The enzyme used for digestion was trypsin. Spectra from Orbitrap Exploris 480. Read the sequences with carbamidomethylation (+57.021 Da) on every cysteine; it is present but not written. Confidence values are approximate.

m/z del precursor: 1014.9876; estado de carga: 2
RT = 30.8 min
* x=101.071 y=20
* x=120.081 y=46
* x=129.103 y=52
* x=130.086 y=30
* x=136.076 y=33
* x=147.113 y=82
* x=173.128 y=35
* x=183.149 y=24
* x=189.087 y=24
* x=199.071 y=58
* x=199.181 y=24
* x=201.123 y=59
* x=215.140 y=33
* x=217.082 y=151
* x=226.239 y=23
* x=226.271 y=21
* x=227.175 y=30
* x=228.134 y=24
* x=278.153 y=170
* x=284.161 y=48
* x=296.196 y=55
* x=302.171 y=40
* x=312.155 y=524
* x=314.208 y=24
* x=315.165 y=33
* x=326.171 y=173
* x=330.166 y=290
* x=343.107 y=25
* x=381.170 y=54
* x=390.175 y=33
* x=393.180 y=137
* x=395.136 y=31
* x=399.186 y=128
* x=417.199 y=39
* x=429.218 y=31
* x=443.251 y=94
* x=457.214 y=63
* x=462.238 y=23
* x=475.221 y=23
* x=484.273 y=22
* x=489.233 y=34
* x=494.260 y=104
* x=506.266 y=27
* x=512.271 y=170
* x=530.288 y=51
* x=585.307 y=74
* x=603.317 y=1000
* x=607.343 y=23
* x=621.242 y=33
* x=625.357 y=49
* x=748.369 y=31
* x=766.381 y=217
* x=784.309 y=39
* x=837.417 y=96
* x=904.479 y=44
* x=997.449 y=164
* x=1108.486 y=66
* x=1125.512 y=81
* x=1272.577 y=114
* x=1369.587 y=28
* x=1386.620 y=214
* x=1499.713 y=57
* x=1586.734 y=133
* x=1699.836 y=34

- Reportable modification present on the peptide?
  No reportable modification.

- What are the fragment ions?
  147.113 y1; 278.153 y2; 393.180 y3; 506.266 y4; 603.317 y5; 766.381 y6; 837.417 y7; 997.449 y8; 1125.512 y9; 1272.577 y10; 1386.620 y11; 1499.713 y12; 1586.734 y13; 217.082 b2; 330.166 b3; 443.251 b4; 904.479 b8; 129.103 y1-H2O; 130.086 y1-NH3; 489.233 y4-NH3; 585.307 y5-H2O; 748.369 y6-H2O; 1108.486 y9-NH3; 1369.587 y11-NH3; 199.071 b2-H2O; 312.155 b3-H2O; 512.271 b5-H2O; 625.357 b6-H2O; 189.087 a2; 302.171 a3; 173.128 int LS-CO; 199.181 int IL-CO; 201.123 int LS; 215.140 int TI; 227.175 int IL; 228.134 int IN; 296.196 int ILS-H2O; 314.208 int ILS; 315.165 int SIN; 326.171 int PLD; 390.175 int NFQ; 395.136 int CAY; 457.214 int PLDM; 462.238 int SINF; 101.071 Imm-Q; 120.081 Imm-F; 136.076 Imm-Y

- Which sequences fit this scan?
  {"DTILSINFQCAYPLDMK": "very strong"}

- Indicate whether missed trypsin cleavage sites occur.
  None.

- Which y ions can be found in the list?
  y1, y2, y3, y4, y5, y6, y7, y8, y9, y10, y11, y12 and y13.